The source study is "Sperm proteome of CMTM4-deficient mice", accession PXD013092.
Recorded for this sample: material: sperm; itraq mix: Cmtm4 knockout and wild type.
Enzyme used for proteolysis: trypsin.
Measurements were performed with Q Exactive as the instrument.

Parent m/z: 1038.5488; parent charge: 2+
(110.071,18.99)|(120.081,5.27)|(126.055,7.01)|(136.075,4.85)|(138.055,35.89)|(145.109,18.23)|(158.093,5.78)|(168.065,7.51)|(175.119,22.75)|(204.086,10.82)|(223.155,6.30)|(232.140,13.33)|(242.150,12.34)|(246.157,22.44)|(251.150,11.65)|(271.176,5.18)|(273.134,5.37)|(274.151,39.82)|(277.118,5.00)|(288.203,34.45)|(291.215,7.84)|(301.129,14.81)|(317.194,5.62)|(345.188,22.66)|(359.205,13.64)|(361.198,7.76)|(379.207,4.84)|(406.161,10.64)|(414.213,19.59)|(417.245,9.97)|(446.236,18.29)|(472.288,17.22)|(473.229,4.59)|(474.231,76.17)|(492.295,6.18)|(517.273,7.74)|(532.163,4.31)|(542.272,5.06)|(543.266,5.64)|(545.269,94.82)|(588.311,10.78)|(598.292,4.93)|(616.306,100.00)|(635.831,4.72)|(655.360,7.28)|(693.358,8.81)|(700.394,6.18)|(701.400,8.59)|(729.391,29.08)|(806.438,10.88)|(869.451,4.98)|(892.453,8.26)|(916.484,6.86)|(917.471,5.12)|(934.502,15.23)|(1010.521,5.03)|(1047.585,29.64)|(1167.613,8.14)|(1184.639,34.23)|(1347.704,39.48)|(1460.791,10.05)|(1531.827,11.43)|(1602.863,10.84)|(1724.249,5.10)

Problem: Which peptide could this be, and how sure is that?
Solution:
  [+144.1021]-EAEAAIYHLQLFEELR | 99%

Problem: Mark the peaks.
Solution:
imm. H	110.071
imm. F	120.081
imm. Y	136.075
cleaved tag	145.109
y1-NH3	158.093
y1	175.119
int HL-CO	223.155
int LQ	242.150
a1	246.157
int HL	251.150
y2-NH3	271.176
int YH-CO	273.134
b1	274.151
int FE	277.118
y2	288.203
int YH	301.129
a2	317.194
b2	345.188
int HLQ	379.207
int FEE	406.161
int IYH	414.213
y3	417.245
a3	446.236
b3	474.231
int HLQL	492.295
a4	517.273
int YHLQ	542.272
b4	545.269
a5	588.311
b5-H2O	598.292
b5	616.306
b10++	635.831
y5	693.358
a6	701.400
b6	729.391
y6	806.438
b7	892.453
y7-H2O	916.484
y7-NH3	917.471
y7	934.502
y8	1047.585
y9-NH3	1167.613
y9	1184.639
y10	1347.704
y11	1460.791
y12	1531.827
y13	1602.863

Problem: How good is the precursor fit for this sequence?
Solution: The expected m/z is 1038.5477, making the error +1.0 ppm.

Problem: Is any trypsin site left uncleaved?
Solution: No, none.

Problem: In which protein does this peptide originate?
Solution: Pyruvate kinase PKM (Pkm, P52480), residues 384 to 399.

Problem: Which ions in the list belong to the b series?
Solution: b1, b2, b3, b4, b5, b6, b7 and b10.